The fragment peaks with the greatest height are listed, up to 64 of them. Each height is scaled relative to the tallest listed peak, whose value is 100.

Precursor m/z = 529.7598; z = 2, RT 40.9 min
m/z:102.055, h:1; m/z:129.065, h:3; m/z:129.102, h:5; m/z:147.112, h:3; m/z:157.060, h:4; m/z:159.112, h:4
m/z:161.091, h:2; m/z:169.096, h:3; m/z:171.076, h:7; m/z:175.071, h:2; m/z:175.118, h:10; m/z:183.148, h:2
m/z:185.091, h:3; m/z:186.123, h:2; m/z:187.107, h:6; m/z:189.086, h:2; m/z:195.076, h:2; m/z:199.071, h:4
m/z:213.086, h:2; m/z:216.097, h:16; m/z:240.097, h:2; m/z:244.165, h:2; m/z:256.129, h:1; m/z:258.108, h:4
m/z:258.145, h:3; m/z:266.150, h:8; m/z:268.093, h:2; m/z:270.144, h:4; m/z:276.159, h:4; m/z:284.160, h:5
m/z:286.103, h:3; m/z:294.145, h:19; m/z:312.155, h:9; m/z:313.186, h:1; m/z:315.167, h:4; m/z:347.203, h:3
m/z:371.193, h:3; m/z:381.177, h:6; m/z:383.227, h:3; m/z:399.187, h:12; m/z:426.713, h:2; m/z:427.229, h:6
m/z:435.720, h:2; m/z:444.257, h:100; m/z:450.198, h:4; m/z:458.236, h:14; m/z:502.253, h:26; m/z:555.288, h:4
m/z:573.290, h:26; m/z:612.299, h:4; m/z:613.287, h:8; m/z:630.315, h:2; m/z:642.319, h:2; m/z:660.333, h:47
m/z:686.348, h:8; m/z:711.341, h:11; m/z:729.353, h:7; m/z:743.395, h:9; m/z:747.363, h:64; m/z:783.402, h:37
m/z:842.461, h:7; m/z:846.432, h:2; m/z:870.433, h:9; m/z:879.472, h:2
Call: (pyro)-QTVSSEPATR
Posterior probability: 0.99
Modifications: cyclisation to pyroglutamate on the N-terminus; Calculated monoisotopic mass: 1057.5040 Da; Mass error: +1.0 ppm; Bonds covered: 6 of 9; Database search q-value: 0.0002; Protein match: Uncharacterized protein (g.15284, A0A1B6EJI5); Location: 82-91; Stretches of unproven order: Q1-T2, S5-E6, A8-T9
Peak labels: 175.118 y1, 347.203 y3, 444.257 y4, 660.333 y6, 747.363 y7, 846.432 y8, 213.086 b2, 312.155 b3, 399.187 b4, 427.229 y4-NH3, 555.288 y5-H2O, 642.319 y6-H2O, 729.353 y7-H2O, 195.076 b2-H2O, 294.145 b3-H2O, 381.177 b4-H2O, 185.091 a2, 284.160 a3, 371.193 a4, 157.060 internal SS-H2O, 159.112 internal VS-CO, 169.096 internal PA, 175.071 internal SS, 187.107 internal VS, 270.144 internal PAT, 102.055 E immonium
Further peaks fit a co-eluting peptide: TNVLQPEEK (2+, m/z 529.28): 147.112 y1, 216.097 b2, 315.167 b3, 502.253 y4, 743.395 y6, 842.461 y7

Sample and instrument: Recorded for this sample: organism: Cuerna striata; material: spermatostyles (pooled from several males); extract: SDS-PAGE gel slice, in-gel tryptic digest; fraction: gel slice 3. Peptides were generated by digestion with trypsin. Source instrument: Orbitrap Fusion Lumos.